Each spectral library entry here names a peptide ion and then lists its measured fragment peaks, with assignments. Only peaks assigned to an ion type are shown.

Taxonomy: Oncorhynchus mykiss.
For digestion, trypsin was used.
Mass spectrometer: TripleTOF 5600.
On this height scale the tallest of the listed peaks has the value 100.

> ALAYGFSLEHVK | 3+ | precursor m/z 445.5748
MZ 201.122 INT 2 = SL internal
MZ 207.114 INT 33 = AY-CO internal
MZ 221.092 INT 6 = YG internal
MZ 235.109 INT 14 = AY internal
MZ 246.183 INT 6 = y2+
MZ 256.162 INT 6 = b3+
MZ 292.132 INT 17 = AYG internal
MZ 383.243 INT 11 = y3+
MZ 458.753 INT 8 = y8++
MZ 512.285 INT 10 = y4+
MZ 605.302 INT 5 = b6-H2O+
MZ 625.368 INT 15 = y5+
MZ 632.335 INT 4 = y11++
MZ 712.400 INT 46 = y6+
MZ 859.472 INT 16 = y7+
MZ 899.473 INT 2 = y8-NH3+
MZ 916.484 INT 100 = y8+
MZ 1079.549 INT 14 = y9+
MZ 1150.585 INT 90 = y10+
Confidence: very strong

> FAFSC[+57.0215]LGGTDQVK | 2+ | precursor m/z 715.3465
MZ 216.098 INT 6 = GGT internal
MZ 219.112 INT 40 = b2+
MZ 356.228 INT 16 = y3-H2O+
MZ 366.177 INT 15 = b3+
MZ 374.241 INT 15 = y3+
MZ 647.346 INT 23 = y6+
MZ 704.362 INT 100 = y7+
MZ 706.841 INT 13 = precursor-NH3++
MZ 817.443 INT 60 = y8+
MZ 977.463 INT 24 = y9+
MZ 1046.488 INT 8 = y10-H2O+
MZ 1064.512 INT 73 = y10+
MZ 1211.580 INT 52 = y11+
MZ 1282.627 INT 13 = y12+
Confidence: very strong